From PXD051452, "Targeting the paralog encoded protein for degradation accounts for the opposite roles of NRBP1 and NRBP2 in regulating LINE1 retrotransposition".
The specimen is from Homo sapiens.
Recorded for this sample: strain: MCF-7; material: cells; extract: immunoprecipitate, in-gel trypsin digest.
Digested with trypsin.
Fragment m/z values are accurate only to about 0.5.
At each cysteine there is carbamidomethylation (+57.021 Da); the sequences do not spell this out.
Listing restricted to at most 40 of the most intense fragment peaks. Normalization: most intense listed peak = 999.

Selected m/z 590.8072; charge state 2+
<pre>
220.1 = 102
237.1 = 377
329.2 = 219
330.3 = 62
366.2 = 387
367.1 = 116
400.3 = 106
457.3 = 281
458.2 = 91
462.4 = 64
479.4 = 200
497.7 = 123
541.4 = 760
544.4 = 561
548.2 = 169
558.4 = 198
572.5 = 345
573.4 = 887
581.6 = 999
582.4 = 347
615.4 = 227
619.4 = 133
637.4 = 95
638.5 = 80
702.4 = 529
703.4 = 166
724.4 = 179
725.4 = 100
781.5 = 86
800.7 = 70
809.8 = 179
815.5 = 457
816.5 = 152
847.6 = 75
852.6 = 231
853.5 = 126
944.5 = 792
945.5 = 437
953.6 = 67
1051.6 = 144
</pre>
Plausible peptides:
1) VHELSASGAPGR (prob. 99%)
Modifications: none | Calculated monoisotopic mass: 1179.5996 Da | Matched intensity: 75% | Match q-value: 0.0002 | Organism: Homo sapiens
Identified fragments:
* 329.2 = y(3)
* 400.3 = y(4)
* 457.3 = y(5)
* 544.4 = y(6)
* 615.4 = y(7)
* 702.4 = y(8)
* 815.5 = y(9)
* 944.5 = y(10)
* 541.4 = y(11)^2+
* 237.1 = b(2)
* 366.2 = b(3)
* 479.4 = b(4)
* 637.4 = b(6)
* 724.4 = b(7)
* 781.5 = b(8)
* 852.6 = b(9)
* 462.4 = b(4)-NH3
* 548.2 = b(5)-H2O
* 619.4 = b(6)-H2O
* 581.6 = precursor-H2O^2+
* 367.1 = b(3) isotope
* 458.2 = y(5) isotope
* 703.4 = y(8) isotope
* 725.4 = b(7) isotope
* 816.5 = y(9) isotope
* 853.5 = b(9) isotope
* 945.5 = y(10) isotope